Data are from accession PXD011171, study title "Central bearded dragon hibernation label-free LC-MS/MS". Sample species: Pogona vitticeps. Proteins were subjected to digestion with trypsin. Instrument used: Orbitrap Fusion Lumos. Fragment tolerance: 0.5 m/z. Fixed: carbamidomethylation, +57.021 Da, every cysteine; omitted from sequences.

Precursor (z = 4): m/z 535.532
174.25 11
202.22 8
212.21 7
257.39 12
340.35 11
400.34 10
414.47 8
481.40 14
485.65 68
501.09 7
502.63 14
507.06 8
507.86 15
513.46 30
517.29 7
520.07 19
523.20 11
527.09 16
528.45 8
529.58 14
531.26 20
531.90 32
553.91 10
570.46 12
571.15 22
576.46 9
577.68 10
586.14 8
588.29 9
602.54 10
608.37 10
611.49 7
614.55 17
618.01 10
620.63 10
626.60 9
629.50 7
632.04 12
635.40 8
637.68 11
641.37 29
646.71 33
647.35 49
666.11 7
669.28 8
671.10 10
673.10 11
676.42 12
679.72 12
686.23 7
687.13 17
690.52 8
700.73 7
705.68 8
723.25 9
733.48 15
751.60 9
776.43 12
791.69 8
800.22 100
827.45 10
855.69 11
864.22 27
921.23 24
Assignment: NSPNQPQVRDGNVGYPKLR
Confidence in the match: very strong, 99%
Mods: none; Explained intensity: 30%; Organism: Pogona vitticeps; Measured neutral mass: 2138.099 Da; Stretches of unproven order: N1-S2, Q7-V13, P16-R19
Peaks accounted for: y14^2+ = 800.22; y17^3+ = 646.71; y4 = 513.46; y15^2+ = 864.22; y16^2+ = 921.23; parent-18^4+ = 531.26; y6 = 733.48; y5 = 676.42; y4^2+ = 257.39; b5-18 = 523.20; y13^2+ = 751.60; b2 = 202.22